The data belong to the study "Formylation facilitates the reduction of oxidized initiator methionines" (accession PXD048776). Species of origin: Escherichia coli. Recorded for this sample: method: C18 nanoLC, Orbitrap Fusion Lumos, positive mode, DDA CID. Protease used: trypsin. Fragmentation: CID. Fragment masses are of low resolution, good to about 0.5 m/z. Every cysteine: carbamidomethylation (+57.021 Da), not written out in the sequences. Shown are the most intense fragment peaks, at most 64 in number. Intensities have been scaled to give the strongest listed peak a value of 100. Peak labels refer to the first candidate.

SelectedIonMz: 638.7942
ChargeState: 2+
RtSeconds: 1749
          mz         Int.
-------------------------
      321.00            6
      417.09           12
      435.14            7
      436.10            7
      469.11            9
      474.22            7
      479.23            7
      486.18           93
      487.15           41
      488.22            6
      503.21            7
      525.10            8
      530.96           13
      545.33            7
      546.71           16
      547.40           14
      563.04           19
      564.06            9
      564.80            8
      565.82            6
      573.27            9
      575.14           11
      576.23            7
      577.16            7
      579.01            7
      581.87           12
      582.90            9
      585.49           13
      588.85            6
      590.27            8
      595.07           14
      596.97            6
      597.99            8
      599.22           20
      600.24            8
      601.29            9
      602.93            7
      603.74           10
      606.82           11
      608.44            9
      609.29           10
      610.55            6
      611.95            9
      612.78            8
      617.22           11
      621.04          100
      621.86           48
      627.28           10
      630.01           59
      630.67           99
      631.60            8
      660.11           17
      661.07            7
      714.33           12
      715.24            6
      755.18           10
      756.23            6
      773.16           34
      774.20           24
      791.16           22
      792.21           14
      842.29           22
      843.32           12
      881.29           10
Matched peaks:
  486.18 y4
  599.22 y5 +L
  714.33 y6 +D
  842.29 y7 +Q
  435.14 b3 +ESW(diox)
  563.04 b4 +Q
  791.16 b6 +DL
  469.11 y4-NH3
  417.09 b3-H2O
  660.11 b5-H2O
  773.16 b6-H2O
  630.01 parent-H2O 2+
  630.67 parent-NH3 2+
  487.15 y4 isotope
  564.06 b4 isotope
  600.24 y5 isotope
  715.24 y6 isotope
  792.21 b6 isotope
  843.32 y7 isotope
Top hit: ESW(diox)QDLPQNK
P(correct): 0.90
Elemental formula: C54H81N15O21 | Calculated mass: 1275.5731 Da | Precursor mass error: +0.5 ppm | Bonds covered: 4 of 9 | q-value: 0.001 | Protein's organism: Escherichia coli | Residues the ladder does not order: E1-W3, P7-K10